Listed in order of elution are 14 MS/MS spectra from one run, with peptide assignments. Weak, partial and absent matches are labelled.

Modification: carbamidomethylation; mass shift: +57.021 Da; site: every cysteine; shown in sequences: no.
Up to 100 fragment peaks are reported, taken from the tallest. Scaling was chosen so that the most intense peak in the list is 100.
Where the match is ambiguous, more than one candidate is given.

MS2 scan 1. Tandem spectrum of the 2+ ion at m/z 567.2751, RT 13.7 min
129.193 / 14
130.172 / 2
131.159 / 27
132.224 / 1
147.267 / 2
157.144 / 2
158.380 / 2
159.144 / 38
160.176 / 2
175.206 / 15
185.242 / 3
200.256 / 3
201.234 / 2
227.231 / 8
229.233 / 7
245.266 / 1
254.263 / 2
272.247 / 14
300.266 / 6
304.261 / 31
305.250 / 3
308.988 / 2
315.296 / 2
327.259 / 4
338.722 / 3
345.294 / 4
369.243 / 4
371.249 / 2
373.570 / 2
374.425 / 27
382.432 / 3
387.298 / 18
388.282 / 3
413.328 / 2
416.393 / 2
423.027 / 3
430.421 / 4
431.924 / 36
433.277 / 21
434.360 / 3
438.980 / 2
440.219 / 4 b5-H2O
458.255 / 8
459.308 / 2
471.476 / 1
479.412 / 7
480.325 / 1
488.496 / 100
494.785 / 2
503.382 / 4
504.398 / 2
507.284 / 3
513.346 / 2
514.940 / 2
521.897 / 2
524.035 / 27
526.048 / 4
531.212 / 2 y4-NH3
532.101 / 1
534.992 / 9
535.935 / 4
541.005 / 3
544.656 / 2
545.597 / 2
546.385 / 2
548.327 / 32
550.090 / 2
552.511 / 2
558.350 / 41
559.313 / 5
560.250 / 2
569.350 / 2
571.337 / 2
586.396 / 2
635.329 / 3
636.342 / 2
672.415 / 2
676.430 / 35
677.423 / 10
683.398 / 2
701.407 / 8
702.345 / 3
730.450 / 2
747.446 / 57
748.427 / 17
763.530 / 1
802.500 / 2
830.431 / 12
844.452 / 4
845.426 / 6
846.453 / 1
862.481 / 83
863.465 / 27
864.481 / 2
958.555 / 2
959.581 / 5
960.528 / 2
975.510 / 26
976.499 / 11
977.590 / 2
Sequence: SALDAKDEER
Estimated confidence: 60%
Alternatives: other (prob. 40%)

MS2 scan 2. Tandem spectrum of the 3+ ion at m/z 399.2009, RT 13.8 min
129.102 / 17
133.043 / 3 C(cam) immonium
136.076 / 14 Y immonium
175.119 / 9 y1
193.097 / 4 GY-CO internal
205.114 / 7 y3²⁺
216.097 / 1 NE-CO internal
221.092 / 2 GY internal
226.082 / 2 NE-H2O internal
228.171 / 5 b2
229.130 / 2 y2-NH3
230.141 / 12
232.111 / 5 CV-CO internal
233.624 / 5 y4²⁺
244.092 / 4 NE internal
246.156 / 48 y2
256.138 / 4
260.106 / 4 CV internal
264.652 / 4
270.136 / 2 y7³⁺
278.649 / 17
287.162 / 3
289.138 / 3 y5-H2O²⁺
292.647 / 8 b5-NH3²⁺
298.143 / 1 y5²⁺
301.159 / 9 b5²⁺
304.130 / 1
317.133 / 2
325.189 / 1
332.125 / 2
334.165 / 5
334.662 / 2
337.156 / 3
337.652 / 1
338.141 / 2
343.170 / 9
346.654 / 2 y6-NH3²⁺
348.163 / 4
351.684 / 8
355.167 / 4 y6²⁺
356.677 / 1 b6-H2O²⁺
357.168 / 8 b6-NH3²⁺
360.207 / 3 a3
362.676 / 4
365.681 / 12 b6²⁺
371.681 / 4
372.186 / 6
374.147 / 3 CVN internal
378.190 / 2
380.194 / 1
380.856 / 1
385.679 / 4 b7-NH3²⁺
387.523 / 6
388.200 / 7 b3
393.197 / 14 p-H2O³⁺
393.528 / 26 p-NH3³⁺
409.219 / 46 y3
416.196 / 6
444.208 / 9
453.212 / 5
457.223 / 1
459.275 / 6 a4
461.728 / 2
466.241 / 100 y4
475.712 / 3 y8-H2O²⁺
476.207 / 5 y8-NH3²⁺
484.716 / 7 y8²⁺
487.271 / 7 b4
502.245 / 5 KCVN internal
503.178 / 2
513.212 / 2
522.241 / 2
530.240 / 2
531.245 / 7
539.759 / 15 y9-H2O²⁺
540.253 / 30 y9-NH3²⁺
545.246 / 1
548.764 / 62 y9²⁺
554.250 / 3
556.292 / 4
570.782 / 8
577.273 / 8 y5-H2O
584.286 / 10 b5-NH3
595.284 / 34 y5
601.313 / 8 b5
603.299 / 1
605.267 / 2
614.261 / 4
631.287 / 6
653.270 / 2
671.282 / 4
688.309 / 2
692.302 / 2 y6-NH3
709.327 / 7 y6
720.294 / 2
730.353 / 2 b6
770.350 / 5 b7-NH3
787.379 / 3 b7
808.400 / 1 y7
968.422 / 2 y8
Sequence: VKCVNEGYAR
Estimated confidence: 99%
Alternatives: none

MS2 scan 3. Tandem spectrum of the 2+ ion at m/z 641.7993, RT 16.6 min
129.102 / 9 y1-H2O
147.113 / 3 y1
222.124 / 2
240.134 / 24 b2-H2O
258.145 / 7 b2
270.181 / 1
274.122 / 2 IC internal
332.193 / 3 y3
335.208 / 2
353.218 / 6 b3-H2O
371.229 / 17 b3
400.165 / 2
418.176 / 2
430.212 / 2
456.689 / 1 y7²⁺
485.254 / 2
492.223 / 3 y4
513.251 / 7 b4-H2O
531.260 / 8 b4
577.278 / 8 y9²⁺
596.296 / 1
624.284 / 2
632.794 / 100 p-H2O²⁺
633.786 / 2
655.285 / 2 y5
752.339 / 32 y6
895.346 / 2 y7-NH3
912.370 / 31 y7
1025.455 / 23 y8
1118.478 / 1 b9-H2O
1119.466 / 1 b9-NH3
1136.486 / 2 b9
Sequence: EKICPYCGQK
Estimated confidence: 99%
Alternatives: none

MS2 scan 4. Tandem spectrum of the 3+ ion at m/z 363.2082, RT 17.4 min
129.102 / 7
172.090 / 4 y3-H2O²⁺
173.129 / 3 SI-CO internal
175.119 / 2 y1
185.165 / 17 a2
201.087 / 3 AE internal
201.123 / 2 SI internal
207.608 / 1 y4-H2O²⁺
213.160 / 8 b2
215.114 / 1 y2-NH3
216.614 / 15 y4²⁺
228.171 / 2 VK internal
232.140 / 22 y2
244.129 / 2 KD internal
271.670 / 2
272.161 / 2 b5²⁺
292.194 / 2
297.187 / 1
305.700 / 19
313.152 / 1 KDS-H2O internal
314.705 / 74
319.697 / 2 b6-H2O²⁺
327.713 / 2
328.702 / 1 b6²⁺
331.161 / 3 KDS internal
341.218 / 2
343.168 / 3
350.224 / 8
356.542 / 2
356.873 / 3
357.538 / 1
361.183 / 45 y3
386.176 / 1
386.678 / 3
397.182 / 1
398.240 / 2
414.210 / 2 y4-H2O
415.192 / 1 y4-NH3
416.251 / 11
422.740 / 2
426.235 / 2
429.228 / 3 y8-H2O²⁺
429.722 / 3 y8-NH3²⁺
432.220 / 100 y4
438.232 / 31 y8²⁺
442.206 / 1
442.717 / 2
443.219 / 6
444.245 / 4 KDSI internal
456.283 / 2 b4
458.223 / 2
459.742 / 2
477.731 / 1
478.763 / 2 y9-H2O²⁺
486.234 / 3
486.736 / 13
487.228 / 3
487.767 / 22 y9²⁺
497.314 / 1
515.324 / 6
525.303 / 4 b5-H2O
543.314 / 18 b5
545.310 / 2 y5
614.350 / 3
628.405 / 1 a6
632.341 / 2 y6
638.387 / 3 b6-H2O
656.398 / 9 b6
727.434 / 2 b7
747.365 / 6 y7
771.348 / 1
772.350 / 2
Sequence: LVKDSIAEGR
Estimated confidence: 99%
Alternatives: none

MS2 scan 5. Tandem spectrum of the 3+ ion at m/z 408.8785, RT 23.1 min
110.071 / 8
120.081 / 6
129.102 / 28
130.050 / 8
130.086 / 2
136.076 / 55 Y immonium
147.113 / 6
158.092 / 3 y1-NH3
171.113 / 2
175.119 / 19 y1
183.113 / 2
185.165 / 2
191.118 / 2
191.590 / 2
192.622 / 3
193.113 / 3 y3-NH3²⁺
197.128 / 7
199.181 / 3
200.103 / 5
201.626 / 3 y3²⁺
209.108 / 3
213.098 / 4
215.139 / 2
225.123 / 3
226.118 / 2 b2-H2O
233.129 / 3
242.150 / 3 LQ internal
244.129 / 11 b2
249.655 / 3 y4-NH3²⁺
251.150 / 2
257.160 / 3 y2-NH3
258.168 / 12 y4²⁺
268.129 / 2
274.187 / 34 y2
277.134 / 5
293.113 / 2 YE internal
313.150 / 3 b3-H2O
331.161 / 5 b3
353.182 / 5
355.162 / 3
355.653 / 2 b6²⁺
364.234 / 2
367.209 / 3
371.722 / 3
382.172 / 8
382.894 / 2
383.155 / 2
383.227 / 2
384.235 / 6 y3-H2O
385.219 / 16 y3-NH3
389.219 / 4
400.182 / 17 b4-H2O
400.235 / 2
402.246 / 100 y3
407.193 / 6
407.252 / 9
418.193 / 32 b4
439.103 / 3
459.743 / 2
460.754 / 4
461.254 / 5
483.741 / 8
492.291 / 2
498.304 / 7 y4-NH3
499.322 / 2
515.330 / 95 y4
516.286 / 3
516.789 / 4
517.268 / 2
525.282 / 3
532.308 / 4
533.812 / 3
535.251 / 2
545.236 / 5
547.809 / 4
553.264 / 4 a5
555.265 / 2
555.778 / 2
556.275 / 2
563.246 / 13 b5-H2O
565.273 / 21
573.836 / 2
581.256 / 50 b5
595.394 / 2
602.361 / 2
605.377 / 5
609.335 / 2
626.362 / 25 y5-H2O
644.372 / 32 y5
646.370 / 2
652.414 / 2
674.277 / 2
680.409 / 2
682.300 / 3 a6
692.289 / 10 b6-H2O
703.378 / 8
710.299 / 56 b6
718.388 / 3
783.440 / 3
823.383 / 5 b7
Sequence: KDSSYELQVR
Estimated confidence: 99%
Alternatives: none

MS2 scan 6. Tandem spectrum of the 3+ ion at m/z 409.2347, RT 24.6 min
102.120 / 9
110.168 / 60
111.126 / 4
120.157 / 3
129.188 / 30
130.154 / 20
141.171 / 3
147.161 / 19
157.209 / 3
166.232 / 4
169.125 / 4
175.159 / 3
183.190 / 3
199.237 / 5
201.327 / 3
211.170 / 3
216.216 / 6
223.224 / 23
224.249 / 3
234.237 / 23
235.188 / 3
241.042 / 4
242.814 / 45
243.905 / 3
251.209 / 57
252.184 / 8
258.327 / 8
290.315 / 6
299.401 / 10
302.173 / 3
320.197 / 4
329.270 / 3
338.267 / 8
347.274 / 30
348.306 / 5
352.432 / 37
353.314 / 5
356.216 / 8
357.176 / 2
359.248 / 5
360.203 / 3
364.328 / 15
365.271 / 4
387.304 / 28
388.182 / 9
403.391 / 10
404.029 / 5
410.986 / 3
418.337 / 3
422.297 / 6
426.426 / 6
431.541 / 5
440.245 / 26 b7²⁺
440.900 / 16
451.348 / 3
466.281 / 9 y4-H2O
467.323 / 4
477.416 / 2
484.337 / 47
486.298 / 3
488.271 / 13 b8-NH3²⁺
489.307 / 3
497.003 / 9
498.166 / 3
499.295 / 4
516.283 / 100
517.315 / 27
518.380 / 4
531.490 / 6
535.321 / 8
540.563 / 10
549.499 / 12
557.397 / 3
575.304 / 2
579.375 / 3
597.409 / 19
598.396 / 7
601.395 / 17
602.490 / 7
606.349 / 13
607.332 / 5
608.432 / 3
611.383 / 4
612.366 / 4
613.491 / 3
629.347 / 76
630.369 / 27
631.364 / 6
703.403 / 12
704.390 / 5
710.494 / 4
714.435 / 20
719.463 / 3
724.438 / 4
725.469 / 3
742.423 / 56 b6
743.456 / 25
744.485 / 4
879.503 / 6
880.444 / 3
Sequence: RTEELIHLSK
Estimated confidence: 50%
Alternatives: other (prob. 50%)

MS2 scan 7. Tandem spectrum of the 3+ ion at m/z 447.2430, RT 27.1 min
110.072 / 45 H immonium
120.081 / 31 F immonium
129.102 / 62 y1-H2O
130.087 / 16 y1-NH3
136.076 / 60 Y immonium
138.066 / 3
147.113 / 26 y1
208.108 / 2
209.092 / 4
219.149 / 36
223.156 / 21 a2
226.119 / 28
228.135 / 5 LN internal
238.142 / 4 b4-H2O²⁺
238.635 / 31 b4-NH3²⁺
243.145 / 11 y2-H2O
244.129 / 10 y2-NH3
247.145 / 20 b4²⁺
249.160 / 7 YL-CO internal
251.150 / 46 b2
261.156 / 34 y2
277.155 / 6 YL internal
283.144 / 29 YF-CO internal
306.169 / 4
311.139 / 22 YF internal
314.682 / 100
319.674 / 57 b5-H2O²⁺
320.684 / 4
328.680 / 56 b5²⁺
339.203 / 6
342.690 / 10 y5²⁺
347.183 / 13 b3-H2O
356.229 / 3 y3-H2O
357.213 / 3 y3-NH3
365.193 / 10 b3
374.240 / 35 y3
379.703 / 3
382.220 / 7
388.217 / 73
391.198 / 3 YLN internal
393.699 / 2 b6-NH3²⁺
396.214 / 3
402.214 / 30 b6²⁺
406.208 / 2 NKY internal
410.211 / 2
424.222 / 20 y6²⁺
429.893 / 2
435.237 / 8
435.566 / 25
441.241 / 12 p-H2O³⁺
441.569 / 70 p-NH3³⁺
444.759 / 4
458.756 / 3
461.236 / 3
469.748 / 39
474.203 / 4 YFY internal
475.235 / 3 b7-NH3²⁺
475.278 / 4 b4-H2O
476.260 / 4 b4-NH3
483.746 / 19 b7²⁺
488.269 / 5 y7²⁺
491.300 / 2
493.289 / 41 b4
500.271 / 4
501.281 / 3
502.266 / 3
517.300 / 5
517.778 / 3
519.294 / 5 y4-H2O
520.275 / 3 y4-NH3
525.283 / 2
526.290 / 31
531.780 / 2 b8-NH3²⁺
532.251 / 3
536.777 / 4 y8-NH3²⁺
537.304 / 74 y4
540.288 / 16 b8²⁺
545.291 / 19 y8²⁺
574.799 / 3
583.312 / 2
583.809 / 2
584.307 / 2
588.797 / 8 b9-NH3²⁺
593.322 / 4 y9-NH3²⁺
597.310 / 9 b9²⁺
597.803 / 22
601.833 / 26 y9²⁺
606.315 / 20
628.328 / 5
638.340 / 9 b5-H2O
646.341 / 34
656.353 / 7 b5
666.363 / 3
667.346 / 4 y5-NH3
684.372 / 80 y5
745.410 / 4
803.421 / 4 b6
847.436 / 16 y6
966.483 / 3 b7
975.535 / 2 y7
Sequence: HLNKYFYLNK
Estimated confidence: 99%
Alternatives: none

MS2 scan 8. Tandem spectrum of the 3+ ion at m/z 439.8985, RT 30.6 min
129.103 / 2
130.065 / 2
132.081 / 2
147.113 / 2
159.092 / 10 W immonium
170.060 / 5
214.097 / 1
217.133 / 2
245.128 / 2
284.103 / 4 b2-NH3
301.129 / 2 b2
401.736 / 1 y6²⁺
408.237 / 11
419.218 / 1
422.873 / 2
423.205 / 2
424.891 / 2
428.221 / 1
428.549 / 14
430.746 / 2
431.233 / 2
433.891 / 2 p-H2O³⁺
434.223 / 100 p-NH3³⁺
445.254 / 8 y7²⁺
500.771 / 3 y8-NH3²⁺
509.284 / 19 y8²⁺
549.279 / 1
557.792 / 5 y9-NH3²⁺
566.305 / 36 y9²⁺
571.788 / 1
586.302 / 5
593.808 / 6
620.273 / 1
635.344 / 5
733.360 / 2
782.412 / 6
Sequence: WNQSTARWLR
Estimated confidence: 90%
Alternatives: none

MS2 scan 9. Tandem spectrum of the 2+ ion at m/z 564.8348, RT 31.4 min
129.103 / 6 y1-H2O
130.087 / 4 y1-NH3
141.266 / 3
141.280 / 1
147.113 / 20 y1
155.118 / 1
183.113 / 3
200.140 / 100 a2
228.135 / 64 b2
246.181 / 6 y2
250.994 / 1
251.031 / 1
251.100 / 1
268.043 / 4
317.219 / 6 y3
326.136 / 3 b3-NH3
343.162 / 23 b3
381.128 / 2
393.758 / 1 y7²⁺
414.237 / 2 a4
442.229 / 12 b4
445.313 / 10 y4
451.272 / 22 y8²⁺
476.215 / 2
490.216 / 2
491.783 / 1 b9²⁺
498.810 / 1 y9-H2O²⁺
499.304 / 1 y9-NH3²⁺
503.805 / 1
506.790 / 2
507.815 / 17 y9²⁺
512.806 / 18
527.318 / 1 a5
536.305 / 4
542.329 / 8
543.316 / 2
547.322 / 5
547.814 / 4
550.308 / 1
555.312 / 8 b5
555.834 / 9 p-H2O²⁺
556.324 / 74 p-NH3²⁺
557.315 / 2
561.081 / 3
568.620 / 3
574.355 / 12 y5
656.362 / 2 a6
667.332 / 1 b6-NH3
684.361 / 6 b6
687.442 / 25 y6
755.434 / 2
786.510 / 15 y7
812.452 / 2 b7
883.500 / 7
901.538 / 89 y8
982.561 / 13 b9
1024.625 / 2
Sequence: NIDVLEKAVK
Estimated confidence: 99%
Alternatives: none

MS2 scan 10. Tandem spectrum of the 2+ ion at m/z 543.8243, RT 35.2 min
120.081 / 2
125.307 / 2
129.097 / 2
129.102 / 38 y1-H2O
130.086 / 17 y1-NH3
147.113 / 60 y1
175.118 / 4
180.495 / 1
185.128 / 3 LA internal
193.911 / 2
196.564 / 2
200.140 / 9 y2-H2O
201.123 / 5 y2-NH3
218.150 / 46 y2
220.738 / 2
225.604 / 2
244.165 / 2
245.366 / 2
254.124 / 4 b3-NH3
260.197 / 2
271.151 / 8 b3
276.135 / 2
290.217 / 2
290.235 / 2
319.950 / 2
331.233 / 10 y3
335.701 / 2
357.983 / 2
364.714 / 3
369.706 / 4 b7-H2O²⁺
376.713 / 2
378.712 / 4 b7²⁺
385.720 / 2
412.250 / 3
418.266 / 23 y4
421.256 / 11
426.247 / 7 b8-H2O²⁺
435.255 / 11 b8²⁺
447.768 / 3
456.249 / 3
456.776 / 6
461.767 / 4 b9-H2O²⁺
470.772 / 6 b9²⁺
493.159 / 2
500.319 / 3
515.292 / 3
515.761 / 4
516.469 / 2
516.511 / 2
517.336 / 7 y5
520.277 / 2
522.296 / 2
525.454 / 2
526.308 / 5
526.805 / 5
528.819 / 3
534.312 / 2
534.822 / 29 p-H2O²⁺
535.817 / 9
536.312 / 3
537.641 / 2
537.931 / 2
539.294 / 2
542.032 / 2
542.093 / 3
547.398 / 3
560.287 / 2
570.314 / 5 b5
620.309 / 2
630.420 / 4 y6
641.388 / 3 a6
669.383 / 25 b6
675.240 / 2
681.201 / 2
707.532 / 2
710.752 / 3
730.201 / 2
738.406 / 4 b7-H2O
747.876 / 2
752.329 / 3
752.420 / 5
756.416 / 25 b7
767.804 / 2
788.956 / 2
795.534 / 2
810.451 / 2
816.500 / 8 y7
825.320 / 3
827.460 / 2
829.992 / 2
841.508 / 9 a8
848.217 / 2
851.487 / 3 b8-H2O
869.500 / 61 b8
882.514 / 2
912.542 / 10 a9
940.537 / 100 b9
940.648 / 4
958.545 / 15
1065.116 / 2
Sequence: GGRWLVSLAK
Estimated confidence: 99%
Alternatives: none

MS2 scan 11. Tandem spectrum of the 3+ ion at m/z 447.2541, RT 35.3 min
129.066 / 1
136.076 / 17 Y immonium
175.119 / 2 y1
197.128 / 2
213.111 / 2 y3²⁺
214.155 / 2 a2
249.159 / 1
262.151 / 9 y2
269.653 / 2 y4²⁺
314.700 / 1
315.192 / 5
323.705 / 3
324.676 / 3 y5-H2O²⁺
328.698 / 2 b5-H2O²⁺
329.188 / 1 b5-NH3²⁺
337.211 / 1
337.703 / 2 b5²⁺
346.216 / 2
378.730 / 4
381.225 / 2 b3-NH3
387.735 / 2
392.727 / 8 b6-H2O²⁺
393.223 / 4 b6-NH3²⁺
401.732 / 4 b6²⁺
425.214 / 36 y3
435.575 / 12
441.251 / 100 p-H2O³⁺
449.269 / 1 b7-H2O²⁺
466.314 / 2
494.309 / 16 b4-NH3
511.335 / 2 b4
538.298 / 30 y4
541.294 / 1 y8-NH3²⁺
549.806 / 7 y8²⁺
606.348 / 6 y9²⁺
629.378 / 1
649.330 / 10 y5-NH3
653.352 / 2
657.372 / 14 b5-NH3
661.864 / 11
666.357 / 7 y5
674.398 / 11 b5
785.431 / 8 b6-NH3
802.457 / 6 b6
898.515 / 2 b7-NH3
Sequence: QLRLYQLYSR
Estimated confidence: 99%
Alternatives: none

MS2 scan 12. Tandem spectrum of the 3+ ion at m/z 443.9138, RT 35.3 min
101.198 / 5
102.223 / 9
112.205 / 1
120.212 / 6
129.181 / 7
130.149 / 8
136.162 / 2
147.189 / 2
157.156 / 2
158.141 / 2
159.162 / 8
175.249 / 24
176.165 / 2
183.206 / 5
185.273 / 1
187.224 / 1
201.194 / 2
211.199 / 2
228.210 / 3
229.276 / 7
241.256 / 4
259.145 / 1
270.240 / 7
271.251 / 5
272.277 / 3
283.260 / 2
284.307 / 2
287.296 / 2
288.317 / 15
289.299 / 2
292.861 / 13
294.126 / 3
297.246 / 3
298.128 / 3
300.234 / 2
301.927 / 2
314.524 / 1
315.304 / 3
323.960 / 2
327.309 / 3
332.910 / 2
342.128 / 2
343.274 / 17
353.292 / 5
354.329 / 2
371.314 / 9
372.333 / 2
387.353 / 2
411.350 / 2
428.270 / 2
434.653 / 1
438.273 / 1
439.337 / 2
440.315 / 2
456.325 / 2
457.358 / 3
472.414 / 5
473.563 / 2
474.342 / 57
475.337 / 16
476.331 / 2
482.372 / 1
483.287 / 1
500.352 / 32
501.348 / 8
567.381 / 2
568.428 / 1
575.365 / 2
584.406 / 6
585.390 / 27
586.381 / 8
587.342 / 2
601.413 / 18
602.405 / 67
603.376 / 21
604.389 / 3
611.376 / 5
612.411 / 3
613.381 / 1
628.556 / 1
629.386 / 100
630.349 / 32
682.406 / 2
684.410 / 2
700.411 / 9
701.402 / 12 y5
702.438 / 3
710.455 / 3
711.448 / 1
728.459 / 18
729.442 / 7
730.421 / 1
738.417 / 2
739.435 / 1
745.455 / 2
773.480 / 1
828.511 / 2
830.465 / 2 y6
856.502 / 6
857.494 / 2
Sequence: RLTEEVQWLR
Estimated confidence: 60%
Alternatives: other (prob. 40%)

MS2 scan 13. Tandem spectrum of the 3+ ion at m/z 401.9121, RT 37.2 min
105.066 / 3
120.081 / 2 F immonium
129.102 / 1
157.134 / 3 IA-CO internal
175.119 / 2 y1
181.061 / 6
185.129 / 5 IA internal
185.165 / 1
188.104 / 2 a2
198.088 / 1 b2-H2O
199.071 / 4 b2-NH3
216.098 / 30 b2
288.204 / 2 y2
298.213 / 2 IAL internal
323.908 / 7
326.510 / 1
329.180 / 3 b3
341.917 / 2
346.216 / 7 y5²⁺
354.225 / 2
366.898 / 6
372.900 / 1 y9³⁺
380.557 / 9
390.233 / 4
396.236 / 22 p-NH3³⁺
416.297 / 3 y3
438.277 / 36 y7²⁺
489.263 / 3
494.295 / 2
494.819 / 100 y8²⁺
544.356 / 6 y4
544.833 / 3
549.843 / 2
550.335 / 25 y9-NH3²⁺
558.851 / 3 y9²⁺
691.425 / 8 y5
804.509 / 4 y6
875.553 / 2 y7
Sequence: SQIALFQKLR
Estimated confidence: 99%
Alternatives: none

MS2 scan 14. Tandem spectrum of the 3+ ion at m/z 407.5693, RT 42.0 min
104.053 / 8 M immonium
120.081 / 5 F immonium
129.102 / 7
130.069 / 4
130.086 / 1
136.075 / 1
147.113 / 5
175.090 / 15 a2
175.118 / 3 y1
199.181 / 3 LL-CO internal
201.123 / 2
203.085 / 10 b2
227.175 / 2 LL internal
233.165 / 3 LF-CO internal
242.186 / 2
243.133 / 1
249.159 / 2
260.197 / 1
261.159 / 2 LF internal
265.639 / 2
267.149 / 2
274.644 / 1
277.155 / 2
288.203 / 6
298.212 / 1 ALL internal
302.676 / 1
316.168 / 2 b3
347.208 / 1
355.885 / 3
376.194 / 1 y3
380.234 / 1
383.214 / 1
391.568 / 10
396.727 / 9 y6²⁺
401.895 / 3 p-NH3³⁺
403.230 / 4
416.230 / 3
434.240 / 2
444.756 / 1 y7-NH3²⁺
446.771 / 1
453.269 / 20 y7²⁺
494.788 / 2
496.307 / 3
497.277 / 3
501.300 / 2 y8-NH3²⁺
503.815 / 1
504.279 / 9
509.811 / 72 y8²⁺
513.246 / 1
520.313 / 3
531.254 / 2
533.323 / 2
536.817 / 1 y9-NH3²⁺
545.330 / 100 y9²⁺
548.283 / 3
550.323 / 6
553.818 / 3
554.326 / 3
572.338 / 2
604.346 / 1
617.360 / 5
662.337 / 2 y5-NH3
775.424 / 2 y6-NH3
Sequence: MALLLFRSNR
Estimated confidence: 99%
Alternatives: none

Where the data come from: Sample conditions: run type: standard. Fragmentation = HCD. No biological sample was used; the peptides were synthesised.